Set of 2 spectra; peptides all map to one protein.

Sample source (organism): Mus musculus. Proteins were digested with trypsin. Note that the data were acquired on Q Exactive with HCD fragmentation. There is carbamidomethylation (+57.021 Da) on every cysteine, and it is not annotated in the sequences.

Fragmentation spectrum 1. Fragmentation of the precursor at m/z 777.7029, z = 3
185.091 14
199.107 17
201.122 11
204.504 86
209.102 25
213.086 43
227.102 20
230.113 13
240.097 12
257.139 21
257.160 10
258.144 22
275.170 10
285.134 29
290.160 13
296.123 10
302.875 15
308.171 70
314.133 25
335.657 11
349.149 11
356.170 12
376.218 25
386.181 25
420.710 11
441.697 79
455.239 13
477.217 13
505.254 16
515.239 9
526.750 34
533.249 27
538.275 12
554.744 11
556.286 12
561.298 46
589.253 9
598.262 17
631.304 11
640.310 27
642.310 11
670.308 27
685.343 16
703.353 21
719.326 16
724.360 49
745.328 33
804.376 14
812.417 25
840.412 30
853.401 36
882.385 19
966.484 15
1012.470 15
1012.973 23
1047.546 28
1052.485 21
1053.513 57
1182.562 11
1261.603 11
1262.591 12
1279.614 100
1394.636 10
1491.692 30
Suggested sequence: VAHFTFHPDPESLQ[Deamidated]YGQTQK
Probability: 0.99
Peaks accounted for:
185.091 14 int. PD-CO
199.107 17 int. PE-CO
201.122 11 int. SL
204.504 86 ?
209.102 25 int. AH
213.086 43 int. PD
227.102 20 int. PE
230.113 13 int. QT
240.097 12 ?
257.139 21 int. HF-CO
257.160 10 y2-H2O
258.144 22 y2-NH3
275.170 10 y2
285.134 29 int. HF
290.160 13 b3-H2O
296.123 10 int. PES-H2O
302.875 15 ?
308.171 70 b3
314.133 25 int. PES
335.657 11 ?
349.149 11 int. YGQ
356.170 12 int. AHF
376.218 25 y3
386.181 25 int. HFT
420.710 11 b7^2
441.697 79 ?
455.239 13 b4
477.217 13 ?
505.254 16 ?
515.239 9 ?
526.750 34 b9^2
533.249 27 int. HFTF
538.275 12 b5-H2O
554.744 11 ?
556.286 12 b5
561.298 46 y5
589.253 9 ?
598.262 17 ?
631.304 11 y11-H2O^2
640.310 27 y11^2
642.310 11 ?
670.308 27 ?
685.343 16 b6-H2O
703.353 21 b6
719.326 16 int. PESLQ[Deamidated]Y
724.360 49 y6
745.328 33 ?
804.376 14 b14^2
812.417 25 a7
840.412 30 b7
853.401 36 y7
882.385 19 ?
966.484 15 y8
1012.470 15 y17^2
1012.973 23 y17^2 iso1
1047.546 28 ?
1052.485 21 b9
1053.513 57 y9
1182.562 11 y10
1261.603 11 y11-H2O
1262.591 12 y11-NH3
1279.614 100 y11
1394.636 10 y12
1491.692 30 y13

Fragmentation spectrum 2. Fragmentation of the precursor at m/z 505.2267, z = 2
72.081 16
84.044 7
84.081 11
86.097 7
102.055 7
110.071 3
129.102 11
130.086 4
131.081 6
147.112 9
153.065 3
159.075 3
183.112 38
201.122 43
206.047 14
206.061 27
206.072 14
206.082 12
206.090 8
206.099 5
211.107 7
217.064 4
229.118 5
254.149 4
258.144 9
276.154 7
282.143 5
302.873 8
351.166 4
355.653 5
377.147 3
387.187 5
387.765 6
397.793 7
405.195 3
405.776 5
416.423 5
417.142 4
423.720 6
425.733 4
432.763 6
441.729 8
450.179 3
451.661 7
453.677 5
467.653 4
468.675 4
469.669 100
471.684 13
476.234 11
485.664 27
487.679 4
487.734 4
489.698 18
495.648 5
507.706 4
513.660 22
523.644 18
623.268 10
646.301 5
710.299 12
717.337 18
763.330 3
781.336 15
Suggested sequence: EVASM[Oxidation]AQ[Deamidated]EK
Probability: 0.99
Peaks accounted for:
72.081 16 immonium V
84.044 7 immonium E-H2O
84.081 11 immonium K-NH3
86.097 7 ?
102.055 7 a1
110.071 3 ?
129.102 11 y1-H2O
130.086 4 y1-NH3
131.081 6 ?
147.112 9 y1
153.065 3 ?
159.075 3 ?
183.112 38 ?
201.122 43 a2
206.047 14 ?
206.061 27 ?
206.072 14 ?
206.082 12 ?
206.090 8 ?
206.099 5 ?
211.107 7 b2-H2O
217.064 4 ?
229.118 5 b2
254.149 4 ?
258.144 9 y2-H2O
276.154 7 y2
282.143 5 b3-H2O
302.873 8 ?
351.166 4 ?
355.653 5 y6^2
377.147 3 int. ASM[Oxidation]A
387.187 5 b4
387.765 6 ?
397.793 7 ?
405.195 3 y3
405.776 5 ?
416.423 5 ?
417.142 4 ?
423.720 6 ?
425.733 4 ?
432.763 6 ?
441.729 8 ?
450.179 3 ?
451.661 7 ?
453.677 5 ?
467.653 4 ?
468.675 4 ?
469.669 100 ?
471.684 13 ?
476.234 11 y4
485.664 27 ?
487.679 4 ?
487.734 4 ?
489.698 18 ?
495.648 5 ?
507.706 4 ?
513.660 22 ?
523.644 18 ?
623.268 10 y5
646.301 5 y6-CH4SO
710.299 12 y6
717.337 18 y7-CH4SO
763.330 3 y7-H2O
781.336 15 y7

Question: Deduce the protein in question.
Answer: 2-oxoisovalerate dehydrogenase subunit beta, mitochondrial (Bckdhb, Q6P3A8).

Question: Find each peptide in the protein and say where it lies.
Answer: VAHFTFHPDPESLQYGQTQK (49-68), EVASMAQEK (284-292).

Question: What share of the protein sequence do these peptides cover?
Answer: 29 of 390 residues; coverage 7%.